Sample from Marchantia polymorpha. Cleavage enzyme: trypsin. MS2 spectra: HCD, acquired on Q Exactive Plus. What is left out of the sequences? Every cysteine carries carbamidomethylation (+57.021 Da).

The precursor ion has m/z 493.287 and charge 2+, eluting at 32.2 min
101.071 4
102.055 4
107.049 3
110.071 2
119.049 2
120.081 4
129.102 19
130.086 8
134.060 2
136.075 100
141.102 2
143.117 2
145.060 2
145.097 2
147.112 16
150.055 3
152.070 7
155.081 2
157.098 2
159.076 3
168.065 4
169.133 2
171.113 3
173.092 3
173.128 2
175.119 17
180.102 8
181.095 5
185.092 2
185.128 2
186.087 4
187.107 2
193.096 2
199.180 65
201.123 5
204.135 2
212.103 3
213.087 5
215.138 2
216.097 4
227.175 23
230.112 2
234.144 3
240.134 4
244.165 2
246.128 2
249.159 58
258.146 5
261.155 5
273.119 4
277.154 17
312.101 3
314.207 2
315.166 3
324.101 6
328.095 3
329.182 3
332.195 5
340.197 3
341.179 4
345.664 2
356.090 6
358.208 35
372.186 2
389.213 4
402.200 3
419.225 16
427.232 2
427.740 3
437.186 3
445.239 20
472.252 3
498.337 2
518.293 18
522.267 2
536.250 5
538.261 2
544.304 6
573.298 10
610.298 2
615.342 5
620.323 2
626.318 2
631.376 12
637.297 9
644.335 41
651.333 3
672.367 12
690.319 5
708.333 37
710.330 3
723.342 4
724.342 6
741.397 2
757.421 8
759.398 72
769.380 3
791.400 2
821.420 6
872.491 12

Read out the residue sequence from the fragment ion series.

For the precursor at m/z 493.287 in charge state 2+, the neutral mass is 984.559 Da.

y ions: C-terminus first, starting mass water plus a proton (19.018):
y1 147.112: +128.094 = K
y2 261.155: +114.043 = N
y3 358.208: +97.053 = P
y4 445.239: +87.031 = S
y5 544.304: +99.065 = V
y6 615.342: +71.038 = A
y7 672.367: +57.025 = G
y8 759.398: +87.031 = S
Going from the last y ion to the whole peptide (MH+): 226.17 = perhaps L/I + L/I

b-ion series, N-terminus onward, starting at 1.007 (a proton):
b2 227.175: +226.168 = perhaps L/I + L/I
b3 314.207: +87.032 = S

So far the sequence reads <gap 226.168>SGAVSPNK, with masses in place of the unread parts.

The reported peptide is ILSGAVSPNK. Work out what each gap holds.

226.168: IL, 226.168 by calculation
The peptide's calculated mass is 984.560 Da.

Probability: 0.99
Identified fragments: y1-H2O (129.10), y1-NH3 (130.09), y1 (147.11), a2 (199.18), int. SGA (216.10), b2 (227.18), int. LSG-H2O (240.13), int. LSG (258.15), y2 (261.16), b3 (314.21), int. SGAV (315.17), int. LSGA (329.18), y3-H2O (340.20), y3-NH3 (341.18), y3 (358.21), y4-H2O (427.23), y9-H2O++ (427.74), y4 (445.24), y5 (544.30), y6 (615.34), y7 (672.37), y8 (759.40)
Apparently also in the isolation window: YLATM[Oxidation]VDR (2+, m/z 492.74): y1 (175.12), b2 (277.15), y3 (389.21), y4 (536.25), y5 (637.30), y6 (708.33), y7 (821.42)